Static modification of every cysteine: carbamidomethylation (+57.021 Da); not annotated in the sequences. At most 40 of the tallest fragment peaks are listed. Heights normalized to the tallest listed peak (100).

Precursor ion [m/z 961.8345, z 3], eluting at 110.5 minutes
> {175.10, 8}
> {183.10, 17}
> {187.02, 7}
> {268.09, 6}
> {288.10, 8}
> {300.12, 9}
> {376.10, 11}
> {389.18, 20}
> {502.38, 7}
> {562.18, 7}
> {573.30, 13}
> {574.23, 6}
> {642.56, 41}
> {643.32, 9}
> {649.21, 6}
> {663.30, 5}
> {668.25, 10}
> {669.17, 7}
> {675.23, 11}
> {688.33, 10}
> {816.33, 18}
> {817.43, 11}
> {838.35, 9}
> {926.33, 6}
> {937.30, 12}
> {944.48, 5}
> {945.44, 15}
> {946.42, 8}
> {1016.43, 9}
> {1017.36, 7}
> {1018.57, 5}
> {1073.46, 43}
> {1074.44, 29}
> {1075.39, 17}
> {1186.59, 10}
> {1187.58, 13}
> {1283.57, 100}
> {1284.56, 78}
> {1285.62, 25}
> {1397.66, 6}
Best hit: GEIFDIYVVTADYLPLGAEQDAITLR selected as M+1
Confidence in the match: 90%
Close rivals: none close
Modifications: none
Calculated mass: 2881.4749 Da
Bonds covered: 18 of 25
Protein: Obscurin (OBSCN, Q5VST9)
Taxon: Homo sapiens
Residues the ladder does not order: G1-E2, F4-D5, V9-L14
Interpreted peaks: [(175.10, "y1"), (288.10, "y2"), (389.18, "y3"), (502.38, "y4"), (573.30, "y5"), (688.33, "y6"), (816.33, "y7"), (945.44, "y8"), (1016.43, "y9"), (1073.46, "y10"), (1186.59, "y11"), (1283.57, "y12"), (642.56, "y12(2+)"), (187.02, "b2"), (300.12, "b3"), (562.18, "b5"), (675.23, "b6"), (838.35, "b7"), (937.30, "b8"), (574.23, "y5 iso1"), (817.43, "y7 iso1"), (946.42, "y8 iso1"), (1017.36, "y9 iso1"), (1074.44, "y10 iso1"), (1284.56, "y12 iso1")]

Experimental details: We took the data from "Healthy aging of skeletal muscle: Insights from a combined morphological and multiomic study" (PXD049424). The biological source of the sample is Homo sapiens. Sample conditions: material: skeletal muscle biopsy; clinical group: healthy (no neuromuscular disorder); extract: whole tissue protein lysate, tryptic digest. Cleavage enzyme: trypsin. Instrument = Orbitrap Fusion Lumos; fragmentation = HCD. Fragments were measured at unit resolution, so match them within 0.5 m/z.